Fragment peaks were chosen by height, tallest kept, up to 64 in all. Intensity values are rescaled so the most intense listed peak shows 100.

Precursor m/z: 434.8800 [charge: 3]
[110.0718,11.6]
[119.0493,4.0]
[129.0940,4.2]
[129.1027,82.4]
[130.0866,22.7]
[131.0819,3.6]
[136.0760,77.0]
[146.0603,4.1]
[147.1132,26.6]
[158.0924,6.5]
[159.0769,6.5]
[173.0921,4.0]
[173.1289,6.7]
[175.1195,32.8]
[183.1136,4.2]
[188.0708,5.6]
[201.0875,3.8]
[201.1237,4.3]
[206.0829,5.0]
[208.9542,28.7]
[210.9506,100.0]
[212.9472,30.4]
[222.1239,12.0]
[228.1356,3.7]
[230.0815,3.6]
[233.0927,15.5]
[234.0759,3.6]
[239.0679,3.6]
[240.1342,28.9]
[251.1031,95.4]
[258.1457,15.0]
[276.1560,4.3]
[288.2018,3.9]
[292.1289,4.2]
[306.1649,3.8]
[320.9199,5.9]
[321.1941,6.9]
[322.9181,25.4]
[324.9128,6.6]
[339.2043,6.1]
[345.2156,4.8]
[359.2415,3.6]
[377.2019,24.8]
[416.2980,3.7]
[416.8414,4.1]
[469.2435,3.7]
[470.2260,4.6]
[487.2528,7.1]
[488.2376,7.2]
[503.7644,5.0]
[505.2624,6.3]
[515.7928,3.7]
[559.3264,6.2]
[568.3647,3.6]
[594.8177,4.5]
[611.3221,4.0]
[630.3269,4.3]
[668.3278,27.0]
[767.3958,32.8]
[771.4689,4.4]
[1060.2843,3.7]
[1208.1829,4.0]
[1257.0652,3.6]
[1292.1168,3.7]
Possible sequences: {"DYEKVYQTEK": 0.99}
Elemental formula: C58H87N13O21
Calculated monoisotopic mass: 1301.6139 Da
Precursor error: +3.2 ppm
Intensity explained: 48%
Cleavages seen: 6 of 9
Taxon: Homo sapiens
Measured neutral mass: 1301.618 Da
Order not fixed by the main ion series: D1-K4
Peak assignments: {"129.1027": "y1-H2O", "130.0866": "y1-NH3", "136.0760": "Y immonium", "147.1132": "y1", "251.1031": "a2", "258.1457": "y2-H2O", "276.1560": "y2", "377.2019": "y3", "487.2528": "y4-H2O", "488.2376": "y4-NH3", "503.7644": "y8-H2O++", "505.2624": "y4", "668.3278": "y5", "767.3958": "y6"}

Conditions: organism=Homo sapiens. Proteins were subjected to digestion with trypsin. Tandem mass spectra were obtained by HCD.